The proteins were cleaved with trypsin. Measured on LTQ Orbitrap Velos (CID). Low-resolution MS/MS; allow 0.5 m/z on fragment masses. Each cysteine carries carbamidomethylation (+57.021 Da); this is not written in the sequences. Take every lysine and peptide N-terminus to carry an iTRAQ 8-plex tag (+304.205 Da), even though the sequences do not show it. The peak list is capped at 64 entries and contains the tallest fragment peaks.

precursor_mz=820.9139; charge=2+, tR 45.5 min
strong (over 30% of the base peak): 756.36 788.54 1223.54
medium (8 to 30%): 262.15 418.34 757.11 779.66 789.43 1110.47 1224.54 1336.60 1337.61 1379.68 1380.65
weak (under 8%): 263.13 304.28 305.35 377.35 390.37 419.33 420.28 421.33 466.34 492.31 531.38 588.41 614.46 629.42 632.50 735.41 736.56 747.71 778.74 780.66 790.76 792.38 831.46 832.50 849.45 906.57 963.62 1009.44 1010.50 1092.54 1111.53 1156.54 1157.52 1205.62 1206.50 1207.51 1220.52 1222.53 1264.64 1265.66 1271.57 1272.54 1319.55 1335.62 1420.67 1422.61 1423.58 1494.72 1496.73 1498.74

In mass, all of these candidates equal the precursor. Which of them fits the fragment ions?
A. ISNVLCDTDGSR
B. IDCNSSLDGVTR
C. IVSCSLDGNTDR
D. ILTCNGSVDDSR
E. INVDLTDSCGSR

D, sequence ILTCNGSVDDSR. Matching b and y ions: 6 for A, 3 for B, 3 for C, 16 for D and 5 for E.

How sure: 0.99
Interpreted peaks: 262.15 is y2; 377.35 is y3; 390.37 is a1; 418.34 is b1; 419.33 is b1+i; 531.38 is b2; 614.46 is b3-18; 632.50 is b3; 735.41 is y7; 736.56 is y7+i; 792.38 is b4; 831.46 is y8-18; 849.45 is y8; 906.57 is b5; 1009.44 is y9; 1010.50 is y9+i; 1092.54 is y10-18; 1110.47 is y10; 1111.53 is y10+i; 1205.62 is y11-18; 1206.50 is y11-17; 1207.51 is y11-17+i; 1223.54 is y11; 1224.54 is y11+i; 1264.64 is b9; 1265.66 is b9+i; 1379.68 is b10; 1380.65 is b10+i